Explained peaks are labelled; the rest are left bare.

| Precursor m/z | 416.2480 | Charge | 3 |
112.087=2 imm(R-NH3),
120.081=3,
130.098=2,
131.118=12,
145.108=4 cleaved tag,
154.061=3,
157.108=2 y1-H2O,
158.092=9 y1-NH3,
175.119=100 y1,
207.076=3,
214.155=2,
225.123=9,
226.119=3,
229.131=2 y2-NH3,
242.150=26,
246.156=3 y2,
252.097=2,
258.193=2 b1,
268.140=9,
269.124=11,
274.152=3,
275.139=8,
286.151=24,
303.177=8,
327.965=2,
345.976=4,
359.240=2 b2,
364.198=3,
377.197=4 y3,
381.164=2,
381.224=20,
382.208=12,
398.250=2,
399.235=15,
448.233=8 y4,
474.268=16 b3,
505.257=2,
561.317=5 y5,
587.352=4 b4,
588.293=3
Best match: [+144.1021]-LTN[+0.9840]LVIAMAR
P(correct): 0.99
Mods: an iTRAQ 4-plex tag on the N-terminus and deamidation on N3 | Elemental formula: C52[13C]3H99N14[15N]O15S | Error: -1.2 ppm | Explained intensity: 46% | Cleavages seen: 9 of 9 | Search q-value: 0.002

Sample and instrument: The analysed material came from Mus musculus. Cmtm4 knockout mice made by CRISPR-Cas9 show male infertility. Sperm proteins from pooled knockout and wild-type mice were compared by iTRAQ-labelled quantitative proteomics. Sample conditions: material: sperm; itraq mix: Cmtm4 knockout and wild type. The peptides come from proteins digested with trypsin. Tandem mass spectra were obtained on Q Exactive.